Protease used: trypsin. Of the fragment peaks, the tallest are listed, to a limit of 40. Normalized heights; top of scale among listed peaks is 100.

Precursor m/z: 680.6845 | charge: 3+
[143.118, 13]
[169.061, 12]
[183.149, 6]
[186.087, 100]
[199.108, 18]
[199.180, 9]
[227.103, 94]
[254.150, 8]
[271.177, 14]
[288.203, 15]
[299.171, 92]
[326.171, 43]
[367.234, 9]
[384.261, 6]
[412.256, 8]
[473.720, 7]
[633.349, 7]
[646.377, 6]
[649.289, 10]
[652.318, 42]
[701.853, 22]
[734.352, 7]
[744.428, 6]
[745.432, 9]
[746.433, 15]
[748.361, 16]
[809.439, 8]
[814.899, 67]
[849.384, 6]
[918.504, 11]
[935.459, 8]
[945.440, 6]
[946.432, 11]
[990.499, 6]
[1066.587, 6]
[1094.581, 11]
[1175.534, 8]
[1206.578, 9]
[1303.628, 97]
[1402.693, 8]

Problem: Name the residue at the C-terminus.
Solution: Lysine, K.

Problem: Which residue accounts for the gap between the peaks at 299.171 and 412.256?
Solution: The gap comes to 113.085. The residue that fits is leucine or isoleucine (L/I), residue mass 113.084.

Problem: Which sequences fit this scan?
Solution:
1. ANLIPEVPSEEDLSWGRK (0.99)

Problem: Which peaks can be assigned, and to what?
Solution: 169.061 -> b2-NH3, 186.087 -> b2, 199.108 -> PE-CO internal, 227.103 -> PE internal, 271.177 -> a3, 299.171 -> b3, 326.171 -> PEV internal, 384.261 -> a4, 412.256 -> b4, 633.349 -> y5, 652.318 -> y11(2+), 701.853 -> y12(2+), 746.433 -> y6, 814.899 -> y14(2+), 990.499 -> y8, 1206.578 -> y10, 1303.628 -> y11, 1402.693 -> y12

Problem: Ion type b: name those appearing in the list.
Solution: b2, b3 and b4.

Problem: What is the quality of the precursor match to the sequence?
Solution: Theory gives m/z 680.6847; the error is then -0.3 ppm.

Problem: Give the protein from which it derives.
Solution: Glutamate--tRNA ligase (gltX, P67021), residues 348 to 365.